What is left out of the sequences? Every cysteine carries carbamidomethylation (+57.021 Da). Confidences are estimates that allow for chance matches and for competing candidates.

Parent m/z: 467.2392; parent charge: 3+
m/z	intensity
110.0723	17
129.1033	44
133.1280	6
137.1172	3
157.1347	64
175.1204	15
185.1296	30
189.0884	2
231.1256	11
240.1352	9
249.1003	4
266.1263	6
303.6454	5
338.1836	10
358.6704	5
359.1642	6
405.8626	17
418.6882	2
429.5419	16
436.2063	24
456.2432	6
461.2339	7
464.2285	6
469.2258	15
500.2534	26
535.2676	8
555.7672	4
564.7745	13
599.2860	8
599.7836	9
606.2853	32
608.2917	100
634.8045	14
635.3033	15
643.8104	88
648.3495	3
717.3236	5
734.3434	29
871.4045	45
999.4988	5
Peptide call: LASEKHQHMYR - confident
Mass error: +9.4 ppm; Share of listed intensity explained: 86%; Bonds covered: 10 of 10; Order not shown by the fragments: none
Interpreted peaks:
110.0723	17	Imm-H
129.1033	44	?
133.1280	6	?
137.1172	3	?
157.1347	64	a2
175.1204	15	y1
185.1296	30	b2
189.0884	2	?
231.1256	11	?
240.1352	9	?
249.1003	4	?
266.1263	6	int(HQ)
303.6454	5	y4++
338.1836	10	y2
358.6704	5	?
359.1642	6	y5-NH3++
405.8626	17	y9+++
418.6882	2	?
429.5419	16	y10+++
436.2063	24	y6++
456.2432	6	?
461.2339	7	prec-H2O+++
464.2285	6	?
469.2258	15	y3
500.2534	26	y7++
535.2676	8	?
555.7672	4	y8-H2O++
564.7745	13	y8++
599.2860	8	y9-H2O++
599.7836	9	y9-NH3++
606.2853	32	y4
608.2917	100	y9++
634.8045	14	y10-H2O++
635.3033	15	y10-NH3++
643.8104	88	y10++
648.3495	3	b6-H2O
717.3236	5	y5-NH3
734.3434	29	y5
871.4045	45	y6
999.4988	5	y7

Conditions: Material from Homo sapiens was analysed. Sample conditions: extract: whole proteome; method: triplex SILAC (light/medium/heavy), basic reversed-phase fractionation, Q Exactive; silac mix: light DMSO, medium lenalidomide 1 uM, heavy lenalidomide 10 uM; fraction: 17. Enzyme: trypsin. For these spectra the fragmentation method was HCD.